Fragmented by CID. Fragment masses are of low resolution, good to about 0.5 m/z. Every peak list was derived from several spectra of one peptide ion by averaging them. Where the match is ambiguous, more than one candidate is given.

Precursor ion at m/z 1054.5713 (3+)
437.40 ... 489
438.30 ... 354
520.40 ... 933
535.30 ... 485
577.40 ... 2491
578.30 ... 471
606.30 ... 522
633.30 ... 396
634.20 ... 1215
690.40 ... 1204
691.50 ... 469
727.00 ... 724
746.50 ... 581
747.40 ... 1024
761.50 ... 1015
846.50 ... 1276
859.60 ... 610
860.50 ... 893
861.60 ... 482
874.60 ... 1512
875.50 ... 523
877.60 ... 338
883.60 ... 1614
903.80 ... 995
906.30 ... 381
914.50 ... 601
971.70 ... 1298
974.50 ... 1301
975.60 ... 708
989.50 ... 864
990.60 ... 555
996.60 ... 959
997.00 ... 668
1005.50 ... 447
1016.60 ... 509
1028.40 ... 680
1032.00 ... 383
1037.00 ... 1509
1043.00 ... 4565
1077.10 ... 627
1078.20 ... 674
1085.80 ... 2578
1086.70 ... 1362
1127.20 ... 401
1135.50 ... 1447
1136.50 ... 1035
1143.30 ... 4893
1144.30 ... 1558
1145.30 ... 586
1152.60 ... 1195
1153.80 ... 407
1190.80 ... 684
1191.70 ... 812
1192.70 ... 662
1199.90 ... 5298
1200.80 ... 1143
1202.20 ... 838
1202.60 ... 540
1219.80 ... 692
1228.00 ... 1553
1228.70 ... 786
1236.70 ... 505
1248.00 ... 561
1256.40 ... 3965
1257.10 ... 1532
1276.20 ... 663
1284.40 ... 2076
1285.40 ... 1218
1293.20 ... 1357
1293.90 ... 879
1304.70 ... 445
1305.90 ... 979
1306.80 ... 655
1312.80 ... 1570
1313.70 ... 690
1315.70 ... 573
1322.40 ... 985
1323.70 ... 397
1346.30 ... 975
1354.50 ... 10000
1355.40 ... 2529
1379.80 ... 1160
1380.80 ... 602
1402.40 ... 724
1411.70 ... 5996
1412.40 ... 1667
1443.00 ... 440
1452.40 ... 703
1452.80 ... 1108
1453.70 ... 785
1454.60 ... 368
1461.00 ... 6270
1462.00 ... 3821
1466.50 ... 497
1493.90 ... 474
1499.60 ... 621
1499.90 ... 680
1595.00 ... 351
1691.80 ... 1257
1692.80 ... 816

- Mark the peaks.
  y4 = 520.40, b5-NH3 = 535.30, y5 = 577.40, y5+i = 578.30, y6 = 690.40, y6+i = 691.50, b7-H2O = 746.50, y14^2 or b7-NH3 = 747.40, y7 = 761.50, y16^2 = 846.50, b8-H2O = 859.60, b8-NH3 = 860.50, b8-NH3+i = 861.60, y8 = 874.60, y8+i = 875.50, b8 = 877.60, b9-H2O or y27^3 = 974.50, y9 = 989.50, y9+i = 990.60, b19-H2O^2 = 996.60, b19^2 = 1005.50, y20^2 = 1085.80, b21-H2O^2 or y10-NH3 = 1135.50, y21^2 = 1143.30, y10 = 1152.60, y22^2 = 1199.90, b11-NH3 = 1202.60, b11 = 1219.80, b23^2 = 1236.70, y23^2 = 1256.40, b24-H2O^2 = 1284.40, b24^2 = 1293.20, y12-H2O = 1304.70, y24^2 = 1305.90, b25-H2O^2 = 1312.80, b12-H2O = 1315.70, y25^2 = 1354.50, y13 = 1379.80, y13+i = 1380.80, y26^2 = 1411.70, b13-H2O = 1452.80, y27^2 = 1461.00, y14 = 1493.90, y15 = 1595.00, y16 = 1691.80, y16+i = 1692.80

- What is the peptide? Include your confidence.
  QIVNPVLLDNLNHPTNGGLYDLALGPYLK
Certainty: 99%

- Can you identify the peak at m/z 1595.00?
  At m/z 1595.00 the ion is y15, which denotes the last 15 residues (TNGGLYDLALGPYLK), charge 1+.

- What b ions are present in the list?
  b8, b11, b19, b23 and b24.